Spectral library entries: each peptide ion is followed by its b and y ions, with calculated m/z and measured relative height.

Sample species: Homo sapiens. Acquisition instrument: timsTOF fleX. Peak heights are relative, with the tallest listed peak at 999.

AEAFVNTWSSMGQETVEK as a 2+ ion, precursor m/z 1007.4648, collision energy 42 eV
919.431(287) (b8)
921.435(547) (y8)
1006.463(999) (b9)
1008.467(506) (y9)
1095.499(630) (y10)

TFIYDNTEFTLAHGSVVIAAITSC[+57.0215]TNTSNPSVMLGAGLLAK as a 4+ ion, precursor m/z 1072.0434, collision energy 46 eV
873.523(116) (y9)
898.928(631) (b16²⁺)
917.464(242) (y18²⁺)
948.462(736) (b17²⁺)
972.591(536) (y10)
984.431(484) (b8)
1005.004(337) (b18²⁺)
1040.523(347) (b19²⁺)
1059.623(242) (y11)
1068.045(999) (y21²⁺)
1076.042(210) (b20²⁺)
1131.499(252) (b9)
1132.583(515) (b21²⁺)
1156.676(694) (y12)
1435.249(242) (y29²⁺)

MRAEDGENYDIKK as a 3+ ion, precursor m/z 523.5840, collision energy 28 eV
660.277(464) (b6)
666.382(963) (y5)
780.425(464) (y6)
903.362(856) (b8)
1081.516(999) (y9)

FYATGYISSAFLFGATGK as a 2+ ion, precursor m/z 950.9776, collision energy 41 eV
840.461(486) (y8)
911.499(355) (y9)
998.531(342) (y10)
1085.563(276) (y11)
1468.715(999) (b13)

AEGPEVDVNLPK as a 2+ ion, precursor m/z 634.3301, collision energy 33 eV
911.411(620) (b9)
913.499(379) (y8)
1010.552(712) (y9)
1024.495(999) (b10)
1067.573(712) (y10)
1121.547(539) (b11)

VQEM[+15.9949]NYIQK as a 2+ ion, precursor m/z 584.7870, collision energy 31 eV
618.255(343) (b5)
812.397(149) (y6)
894.403(149) (b7)
941.440(999) (y7)
1022.461(447) (b8)
1069.498(775) (y8)

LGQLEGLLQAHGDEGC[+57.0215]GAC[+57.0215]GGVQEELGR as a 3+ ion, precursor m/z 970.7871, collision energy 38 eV
824.488(111) (b8)
887.458(323) (y8)
944.389(565) (y18²⁺)
944.480(434) (y9)
952.546(262) (b9)
979.908(394) (y19²⁺)
983.941(434) (b19²⁺)
1012.452(605) (b20²⁺)
1023.583(555) (b10)
1043.937(717) (y20²⁺)
1090.497(908) (b22²⁺)
1100.479(545) (y21²⁺)
1160.642(212) (b11)
1175.547(101) (y11)
1185.532(111) (y23²⁺)
1232.569(101) (y12)
1250.053(999) (y24²⁺)

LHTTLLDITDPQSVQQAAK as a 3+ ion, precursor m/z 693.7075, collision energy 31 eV
859.463(412) (y8)
864.462(412) (y16²⁺)
895.968(263) (b16²⁺)
907.525(245) (b8)
931.486(96) (b17²⁺)
956.516(999) (y9)
1008.572(386) (b9)
1071.543(289) (y10)
1123.599(543) (b10)

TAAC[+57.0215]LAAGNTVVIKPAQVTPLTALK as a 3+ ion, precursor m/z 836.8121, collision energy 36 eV
690.435(32) (y13²⁺)
842.535(73) (y8)
883.485(146) (b18²⁺)
897.048(137) (y17²⁺)
925.559(326) (y18²⁺)
931.430(119) (b10)
961.078(816) (y19²⁺)
970.593(67) (y9)
996.596(999) (y20²⁺)
1030.499(70) (b11)
1041.630(32) (y10)
1053.138(618) (y21²⁺)
1129.567(125) (b12)
1133.154(265) (y22²⁺)
1138.683(143) (y11)
1168.672(318) (y23²⁺)

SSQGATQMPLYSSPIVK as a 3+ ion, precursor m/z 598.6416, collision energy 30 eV
888.388(833) (b9)
906.529(458) (y8)
1001.472(999) (b10)
1003.582(770) (y9)

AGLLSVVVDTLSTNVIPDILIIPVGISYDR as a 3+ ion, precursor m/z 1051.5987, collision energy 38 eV
842.488(369) (y15²⁺)
854.498(559) (b9)
906.468(155) (y8)
955.546(273) (b10)
999.567(713) (y18²⁺)
1019.552(749) (y9)
1043.083(999) (y19²⁺)
1068.630(975) (b11)
1132.636(701) (y10)
1570.884(143) (y14)

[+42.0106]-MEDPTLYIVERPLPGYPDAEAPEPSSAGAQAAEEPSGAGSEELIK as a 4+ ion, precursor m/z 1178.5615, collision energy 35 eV
892.376(228) (b7)
903.478(250) (y9)
958.977(326) (b16²⁺)
990.510(130) (y10)
1005.460(619) (b8)
1043.500(304) (y22²⁺)
1087.563(652) (y11)
1100.535(565) (b19²⁺)
1104.528(271) (b9)
1156.548(999) (y24²⁺)
1256.588(739) (y26²⁺)